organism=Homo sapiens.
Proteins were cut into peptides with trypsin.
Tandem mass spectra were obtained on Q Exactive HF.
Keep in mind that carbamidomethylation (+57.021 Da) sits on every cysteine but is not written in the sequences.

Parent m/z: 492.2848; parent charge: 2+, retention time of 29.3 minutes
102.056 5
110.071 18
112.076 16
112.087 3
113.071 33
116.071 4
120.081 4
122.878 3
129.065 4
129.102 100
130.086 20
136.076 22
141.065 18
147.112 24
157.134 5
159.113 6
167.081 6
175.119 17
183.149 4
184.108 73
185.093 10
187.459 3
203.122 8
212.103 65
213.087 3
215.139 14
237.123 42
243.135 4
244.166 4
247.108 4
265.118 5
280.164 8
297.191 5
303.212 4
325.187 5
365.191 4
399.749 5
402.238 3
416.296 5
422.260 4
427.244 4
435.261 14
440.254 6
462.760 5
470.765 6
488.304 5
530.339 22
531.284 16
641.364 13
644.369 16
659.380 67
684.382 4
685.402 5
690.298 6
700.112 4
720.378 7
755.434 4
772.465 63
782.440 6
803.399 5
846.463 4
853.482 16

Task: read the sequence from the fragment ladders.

Precursor m/z = 492.2848, charge = 2+, neutral mass = 982.555 Da.

We read the y series from the C-terminus, starting from water plus a proton (19.018):
y1 147.112: +128.094 = K
y2 303.212: +156.100 = R
y3 416.296: +113.084 = L/I
y4 530.339: +114.043 = N
y5 659.380: +129.041 = E
y6 772.465: +113.085 = L/I
Final y -> MH+: 211.10 = a gap consistent with N + P

The b ions, taken from the N-terminus, build up from a proton (1.007):
b1 141.065: +140.058 = N with the terminal +26.02
b2 212.103: +71.038 = A
b3 325.187: +113.084 = L/I

For the matched peptide, (+26.02)-NALENIRK, the calculated mass is 982.556 Da. The mass differences alone cannot distinguish L from I.

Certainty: 85%
Marked peaks: 147.11 (y1 +K); 303.21 (y2 +R); 416.30 (y3 +I); 530.34 (y4 +N); 659.38 (y5 +E); 772.47 (y6 +L); 422.26 (y7++ +A); 141.07 (b1 +(+26.02)-N); 212.10 (b2 +A); 325.19 (b3 +L); 129.10 (y1-H2O); 130.09 (y1-NH3); 641.36 (y5-H2O); 755.43 (y6-NH3); 113.07 (a1); 184.11 (a2); 297.19 (a3); 215.14 (int LE-CO); 243.14 (int LE); 102.06 (imm(E)); 112.09 (imm(R-NH3))